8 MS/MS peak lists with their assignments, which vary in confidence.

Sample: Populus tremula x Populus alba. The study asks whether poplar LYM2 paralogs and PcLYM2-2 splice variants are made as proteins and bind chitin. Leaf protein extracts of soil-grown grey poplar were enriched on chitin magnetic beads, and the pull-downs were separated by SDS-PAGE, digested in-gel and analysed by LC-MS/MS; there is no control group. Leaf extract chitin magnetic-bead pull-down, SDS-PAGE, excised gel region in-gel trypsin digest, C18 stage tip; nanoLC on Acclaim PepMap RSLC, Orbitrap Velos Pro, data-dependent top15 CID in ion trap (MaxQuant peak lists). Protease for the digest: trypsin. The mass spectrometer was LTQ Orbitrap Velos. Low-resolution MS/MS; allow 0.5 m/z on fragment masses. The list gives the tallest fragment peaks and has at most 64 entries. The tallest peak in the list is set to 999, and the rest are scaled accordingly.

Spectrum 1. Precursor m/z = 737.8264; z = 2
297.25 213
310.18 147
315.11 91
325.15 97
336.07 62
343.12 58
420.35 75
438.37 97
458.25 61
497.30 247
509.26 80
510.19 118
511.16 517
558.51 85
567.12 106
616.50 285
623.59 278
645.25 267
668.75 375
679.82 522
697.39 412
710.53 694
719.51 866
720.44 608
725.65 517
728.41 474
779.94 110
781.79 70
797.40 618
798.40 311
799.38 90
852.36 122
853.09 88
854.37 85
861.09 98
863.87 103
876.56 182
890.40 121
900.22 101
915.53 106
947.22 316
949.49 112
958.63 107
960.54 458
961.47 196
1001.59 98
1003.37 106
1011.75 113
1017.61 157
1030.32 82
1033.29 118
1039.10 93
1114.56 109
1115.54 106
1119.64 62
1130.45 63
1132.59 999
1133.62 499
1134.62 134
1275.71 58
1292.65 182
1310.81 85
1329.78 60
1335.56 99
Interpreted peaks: 310.18 (y2) | 438.37 (y4) | 509.26 (y5) | 623.59 (y6) | 710.53 (y7) | 797.40 (y8) | 960.54 (y9) | 1017.61 (y10) | 1132.59 (y11) | 567.12 (y11^2) | 616.50 (y12^2) | 343.12 (b4) | 458.25 (b5) | 852.36 (b9) | 420.35 (y4-18) | 1114.56 (y11-18) | 325.15 (b4-18) | 497.30 (b6-18) | 949.49 (b10-17) | 315.11 (a4) | 728.41 (precursor-18^2) | 798.40 (y8 iso1) | 961.47 (y9 iso1) | 1133.62 (y11 iso1)
What it could be: {"EGGVN[Deamidated]GYSSNAGAYK": "confident"}
Molecular formula: C62H91N17O25
Error: +0.7 ppm

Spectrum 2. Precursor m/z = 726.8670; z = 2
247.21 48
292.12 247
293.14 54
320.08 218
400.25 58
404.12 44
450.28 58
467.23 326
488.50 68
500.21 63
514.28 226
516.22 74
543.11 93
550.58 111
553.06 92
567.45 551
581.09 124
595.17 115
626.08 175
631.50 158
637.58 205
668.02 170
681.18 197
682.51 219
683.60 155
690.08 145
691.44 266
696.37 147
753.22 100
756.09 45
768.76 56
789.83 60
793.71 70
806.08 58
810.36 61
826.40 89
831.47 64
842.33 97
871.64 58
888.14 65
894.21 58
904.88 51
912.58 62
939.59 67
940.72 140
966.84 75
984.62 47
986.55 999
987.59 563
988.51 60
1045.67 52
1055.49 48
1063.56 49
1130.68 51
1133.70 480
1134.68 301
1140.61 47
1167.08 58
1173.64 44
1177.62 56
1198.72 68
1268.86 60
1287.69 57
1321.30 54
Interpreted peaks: 400.25 (y4) | 514.28 (y5) | 986.55 (y9) | 1133.70 (y10) | 567.45 (y10^2) | 320.08 (b2) | 467.23 (b3) | 826.40 (b6) | 939.59 (b7) | 292.12 (a2) | 987.59 (y9 iso1) | 1134.68 (y10 iso1)
What it could be: {"[Carbamidomethyl]-VYFPDFINPAGR": "unlikely"}

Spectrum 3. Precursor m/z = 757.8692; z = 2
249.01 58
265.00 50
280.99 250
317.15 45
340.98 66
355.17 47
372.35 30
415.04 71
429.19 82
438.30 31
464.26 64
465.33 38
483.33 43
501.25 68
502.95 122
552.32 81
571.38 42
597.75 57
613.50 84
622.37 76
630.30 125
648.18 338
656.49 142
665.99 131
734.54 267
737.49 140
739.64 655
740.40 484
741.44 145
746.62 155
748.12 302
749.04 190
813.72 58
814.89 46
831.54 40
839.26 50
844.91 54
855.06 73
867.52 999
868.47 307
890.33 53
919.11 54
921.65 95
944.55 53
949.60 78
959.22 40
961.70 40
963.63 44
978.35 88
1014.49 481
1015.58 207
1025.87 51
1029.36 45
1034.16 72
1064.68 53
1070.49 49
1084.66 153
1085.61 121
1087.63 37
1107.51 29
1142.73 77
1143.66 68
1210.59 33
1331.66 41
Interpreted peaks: 552.32 (y5) | 867.52 (y8) | 1014.49 (y9) | 1142.73 (y10) | 622.37 (y11^2) | 665.99 (y12^2) | 501.25 (b5) | 648.18 (b6) | 963.63 (b9) | 1210.59 (b11) | 613.50 (y11-18^2) | 355.17 (b4-18) | 483.33 (b5-18) | 630.30 (b6-18) | 868.47 (y8 iso1) | 1015.58 (y9 iso1) | 1143.66 (y10 iso1)
What it could be: {"ALSTQFPAFC[Carbamidomethyl]SSAK": "confident"}
Molecular formula: C67H103N17O21S
Error: +0.2 ppm

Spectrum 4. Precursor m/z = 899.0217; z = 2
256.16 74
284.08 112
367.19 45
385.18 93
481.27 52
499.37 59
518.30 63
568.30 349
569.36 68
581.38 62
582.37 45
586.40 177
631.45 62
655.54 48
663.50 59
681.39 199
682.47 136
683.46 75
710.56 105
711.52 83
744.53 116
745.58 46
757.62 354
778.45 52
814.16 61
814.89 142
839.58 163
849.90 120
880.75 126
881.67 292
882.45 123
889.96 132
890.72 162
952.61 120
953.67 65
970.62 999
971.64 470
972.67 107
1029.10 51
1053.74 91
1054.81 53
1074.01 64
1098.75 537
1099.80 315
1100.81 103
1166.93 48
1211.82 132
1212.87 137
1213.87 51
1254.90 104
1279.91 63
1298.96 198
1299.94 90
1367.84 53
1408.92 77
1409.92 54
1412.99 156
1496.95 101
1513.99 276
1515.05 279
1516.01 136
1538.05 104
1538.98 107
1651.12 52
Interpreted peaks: 518.30 (y4) | 631.45 (y5) | 744.53 (y6) | 970.62 (y8) | 1098.75 (y9) | 1211.82 (y10) | 1298.96 (y11) | 1412.99 (y12) | 1513.99 (y13) | 757.62 (y13^2) | 814.16 (y14^2) | 499.37 (b4) | 586.40 (b5) | 1053.74 (b9) | 1166.93 (b10) | 1279.91 (b11) | 1408.92 (b12) | 1538.05 (b13) | 1651.12 (b14) | 952.61 (y8-18) | 1496.95 (y13-17) | 367.19 (b3-18) | 481.27 (b4-18) | 568.30 (b5-18) | 681.39 (b6-18) | 256.16 (a2) | 889.96 (precursor-18^2) | 745.58 (y6 iso1) | 971.64 (y8 iso1) | 1054.81 (b9 iso1) | 1099.80 (y9 iso1) | 1299.94 (y11 iso1) | 1409.92 (b12 iso1) | 1515.05 (y13 iso1) | 1538.98 (b13 iso1)
What it could be: {"[Carbamidomethyl]-IITNSIKPELLEELK": "likely"}

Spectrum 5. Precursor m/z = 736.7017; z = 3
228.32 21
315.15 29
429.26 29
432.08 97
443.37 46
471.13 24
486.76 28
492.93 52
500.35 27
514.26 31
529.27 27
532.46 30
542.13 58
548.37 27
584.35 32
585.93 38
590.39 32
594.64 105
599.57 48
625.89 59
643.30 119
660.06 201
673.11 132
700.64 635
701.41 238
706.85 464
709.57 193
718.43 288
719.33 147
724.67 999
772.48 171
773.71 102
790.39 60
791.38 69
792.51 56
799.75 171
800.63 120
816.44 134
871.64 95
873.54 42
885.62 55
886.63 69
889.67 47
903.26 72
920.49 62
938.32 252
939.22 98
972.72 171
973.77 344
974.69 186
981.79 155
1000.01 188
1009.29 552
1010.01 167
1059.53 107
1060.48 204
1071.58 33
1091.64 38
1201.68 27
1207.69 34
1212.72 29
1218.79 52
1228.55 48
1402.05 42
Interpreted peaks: 532.46 (y6) | 790.39 (y8) | 228.32 (b2) | 590.39 (b5) | 816.44 (b7) | 660.06 (b12^2) | 709.57 (b13^2) | 938.32 (b17^2) | 973.77 (b18^2) | 1009.29 (b19^2) | 1059.53 (b20^2) | 315.15 (y4-18) | 514.26 (y6-18) | 643.30 (y7-18) | 772.48 (y8-18) | 471.13 (b4-18) | 1071.58 (b10-18) | 700.64 (b13-18^2) | 1000.01 (b19-18^2)
What it could be: {"NLTC[Carbamidomethyl]TLLSVSQTVEEQAAATA at M+1": "probable"}
Molecular formula: C91H155N25O36S

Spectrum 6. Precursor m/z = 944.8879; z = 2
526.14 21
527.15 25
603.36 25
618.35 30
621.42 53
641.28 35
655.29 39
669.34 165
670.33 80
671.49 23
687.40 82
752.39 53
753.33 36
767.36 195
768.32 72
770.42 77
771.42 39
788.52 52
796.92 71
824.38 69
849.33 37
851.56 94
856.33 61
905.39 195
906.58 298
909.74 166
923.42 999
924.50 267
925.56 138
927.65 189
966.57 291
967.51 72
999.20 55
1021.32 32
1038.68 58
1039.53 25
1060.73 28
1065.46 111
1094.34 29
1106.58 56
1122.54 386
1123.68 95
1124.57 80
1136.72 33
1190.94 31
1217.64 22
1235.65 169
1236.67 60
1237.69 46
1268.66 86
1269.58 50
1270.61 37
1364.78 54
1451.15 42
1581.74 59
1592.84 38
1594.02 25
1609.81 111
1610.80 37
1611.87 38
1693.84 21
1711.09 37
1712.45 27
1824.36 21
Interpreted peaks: 621.42 (y5) | 851.56 (y7) | 966.57 (y8) | 1065.46 (y9) | 1122.54 (y10) | 1235.65 (y11) | 526.14 (b4) | 767.36 (b6) | 824.38 (b7) | 923.42 (b8) | 1038.68 (b9) | 1268.66 (b11) | 1609.81 (b14) | 603.36 (y5-18) | 1217.64 (y11-18) | 905.39 (b8-18) | 906.58 (b8-17) | 1021.32 (b9-17) | 1364.78 (b12-18) | 1693.84 (b15-17) | 1581.74 (a14) | 768.32 (b6 iso1) | 924.50 (b8 iso1) | 967.51 (y8 iso1) | 1039.53 (b9 iso1) | 1123.68 (y10 iso1) | 1236.67 (y11 iso1) | 1269.58 (b11 iso1)
What it could be: {"DYC[Carbamidomethyl]SQLGVS[Formyl]TENNLTC[Carbamidomethyl]": "probable"}
Molecular formula: C75H117N21O32S2
Error: -0.1 ppm

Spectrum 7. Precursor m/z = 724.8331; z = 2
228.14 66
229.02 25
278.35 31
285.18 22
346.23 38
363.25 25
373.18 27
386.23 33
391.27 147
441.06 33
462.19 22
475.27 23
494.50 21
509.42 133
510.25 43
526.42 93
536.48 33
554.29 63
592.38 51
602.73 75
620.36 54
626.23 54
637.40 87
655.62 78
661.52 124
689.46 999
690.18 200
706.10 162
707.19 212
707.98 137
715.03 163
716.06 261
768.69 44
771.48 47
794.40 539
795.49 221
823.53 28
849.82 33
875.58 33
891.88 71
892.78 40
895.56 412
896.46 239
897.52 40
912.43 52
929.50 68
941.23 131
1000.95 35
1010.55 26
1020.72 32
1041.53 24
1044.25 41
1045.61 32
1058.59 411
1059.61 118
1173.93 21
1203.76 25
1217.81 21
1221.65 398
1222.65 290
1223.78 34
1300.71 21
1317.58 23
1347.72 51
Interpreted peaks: 794.40 (y6) | 895.56 (y7) | 1058.59 (y8) | 1221.65 (y9) | 228.14 (b2) | 391.27 (b3) | 554.29 (b4) | 1041.53 (y8-17) | 1317.58 (y10-18) | 536.48 (b4-18) | 637.40 (b5-18) | 363.25 (a3) | 526.42 (a4) | 716.06 (precursor-18^2) | 795.49 (y6 iso1) | 896.46 (y7 iso1) | 1059.61 (y8 iso1) | 1222.65 (y9 iso1)
What it could be: {"LNYYTPEYET[Formyl]K": "probable"}
Molecular formula: C67H93N13O23
Error: +0.6 ppm

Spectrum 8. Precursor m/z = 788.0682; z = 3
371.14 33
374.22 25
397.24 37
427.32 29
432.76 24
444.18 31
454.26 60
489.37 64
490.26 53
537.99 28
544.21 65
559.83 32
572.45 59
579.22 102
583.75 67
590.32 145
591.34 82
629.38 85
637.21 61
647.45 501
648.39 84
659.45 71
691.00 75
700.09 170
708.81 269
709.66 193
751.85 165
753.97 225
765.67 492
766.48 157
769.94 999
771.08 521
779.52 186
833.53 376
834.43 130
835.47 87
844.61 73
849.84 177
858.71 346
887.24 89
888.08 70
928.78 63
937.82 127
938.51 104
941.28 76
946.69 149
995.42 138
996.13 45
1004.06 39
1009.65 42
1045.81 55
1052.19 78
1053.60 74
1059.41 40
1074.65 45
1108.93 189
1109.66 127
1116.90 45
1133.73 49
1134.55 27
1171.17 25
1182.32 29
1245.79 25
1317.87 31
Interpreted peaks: 374.22 (y3) | 489.37 (y4) | 590.32 (y5) | 647.45 (y6) | 833.53 (y7) | 946.69 (y8) | 1045.81 (y9) | 544.21 (b6) | 1133.73 (b11) | 1317.87 (b13) | 659.45 (b13^2) | 708.81 (b14^2) | 765.67 (b15^2) | 858.71 (b16^2) | 887.24 (b17^2) | 937.82 (b18^2) | 995.42 (b19^2) | 1052.19 (b20^2) | 1108.93 (b21^2) | 572.45 (y5-18) | 629.38 (y6-18) | 700.09 (b14-18^2) | 648.39 (y6 iso1) | 834.43 (y7 iso1) | 1134.55 (b11 iso1)
What it could be: {"ADN[Deamidated]GGKYPETVALVLWGTDNIK": "probable"}
Molecular formula: C106H164N26O35
Error: -1.0 ppm